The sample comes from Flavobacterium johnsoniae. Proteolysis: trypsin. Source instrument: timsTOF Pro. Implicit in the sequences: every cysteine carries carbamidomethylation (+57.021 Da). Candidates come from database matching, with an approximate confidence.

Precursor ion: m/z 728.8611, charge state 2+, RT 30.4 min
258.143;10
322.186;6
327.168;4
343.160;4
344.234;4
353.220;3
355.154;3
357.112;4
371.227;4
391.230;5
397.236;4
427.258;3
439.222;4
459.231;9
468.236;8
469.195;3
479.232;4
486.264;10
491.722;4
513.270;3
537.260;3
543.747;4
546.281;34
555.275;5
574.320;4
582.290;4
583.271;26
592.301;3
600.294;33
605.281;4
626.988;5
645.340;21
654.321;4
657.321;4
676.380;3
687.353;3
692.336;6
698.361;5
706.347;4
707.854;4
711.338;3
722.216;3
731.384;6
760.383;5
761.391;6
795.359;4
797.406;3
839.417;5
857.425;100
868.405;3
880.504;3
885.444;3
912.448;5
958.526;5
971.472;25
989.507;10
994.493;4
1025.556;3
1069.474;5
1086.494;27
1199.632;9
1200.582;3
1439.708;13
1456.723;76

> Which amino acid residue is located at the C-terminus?
R = arginine.

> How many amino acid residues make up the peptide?
Length: 13 residues.

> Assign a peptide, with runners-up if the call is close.
SGLIDNPDVSHFR
Probability: 0.99

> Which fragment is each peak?
b3 = 258.143, y2 = 322.186, internal IDN = 343.160, b4-H2O = 353.220, b4 = 371.227, b5-H2O = 468.236, b5 = 486.264, y9²⁺ = 543.747, y4 = 546.281, b6-H2O = 582.290, b6-NH3 = 583.271, b6 = 600.294, y5 = 645.340, y6 = 760.383, b8-NH3 = 795.359, y7-H2O = 839.417, y7 = 857.425, y8 = 971.472, y9-NH3 = 1069.474, y9 = 1086.494, prec = 1456.723

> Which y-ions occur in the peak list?
y2, y4, y5, y6, y7, y8 and y9.

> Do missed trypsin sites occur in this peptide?
It has none.

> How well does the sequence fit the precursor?
The deviation from the calculated m/z of 728.8626 is -2.1 ppm.

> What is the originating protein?
Heme A synthase (ctaA, A5FA69), residues 145 to 157.